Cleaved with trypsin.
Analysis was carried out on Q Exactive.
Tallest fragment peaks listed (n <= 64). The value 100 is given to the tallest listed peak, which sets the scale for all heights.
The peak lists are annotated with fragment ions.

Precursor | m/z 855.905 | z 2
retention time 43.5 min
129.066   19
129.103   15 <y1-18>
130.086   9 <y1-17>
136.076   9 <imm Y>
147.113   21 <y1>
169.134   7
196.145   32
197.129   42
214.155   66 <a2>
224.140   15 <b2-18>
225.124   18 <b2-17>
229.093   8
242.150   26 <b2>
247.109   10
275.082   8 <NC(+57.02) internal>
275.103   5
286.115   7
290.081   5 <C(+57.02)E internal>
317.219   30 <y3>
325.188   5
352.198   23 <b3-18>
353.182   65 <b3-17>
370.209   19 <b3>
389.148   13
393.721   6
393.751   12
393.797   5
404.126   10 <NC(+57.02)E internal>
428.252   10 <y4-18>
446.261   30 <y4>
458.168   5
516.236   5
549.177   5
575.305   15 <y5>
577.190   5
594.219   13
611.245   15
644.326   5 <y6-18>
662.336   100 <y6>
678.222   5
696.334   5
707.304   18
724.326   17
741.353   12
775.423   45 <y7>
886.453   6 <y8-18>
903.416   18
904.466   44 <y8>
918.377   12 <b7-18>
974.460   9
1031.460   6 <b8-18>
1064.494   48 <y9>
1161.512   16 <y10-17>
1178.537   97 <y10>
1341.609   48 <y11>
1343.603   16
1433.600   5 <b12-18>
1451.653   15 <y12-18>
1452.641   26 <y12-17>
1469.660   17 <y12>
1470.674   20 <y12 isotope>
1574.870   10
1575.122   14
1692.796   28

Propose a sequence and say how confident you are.
1. QIQYNC(+57.02)EISEEGLK - almost certain

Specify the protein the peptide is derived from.
UPF0597 protein FUT82_11560 (FUT82_11560, A0A0B7GYP6, Treponema phagedenis), residues 203 to 216.

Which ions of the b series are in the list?
b2 and b3.

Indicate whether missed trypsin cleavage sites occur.
No site was missed.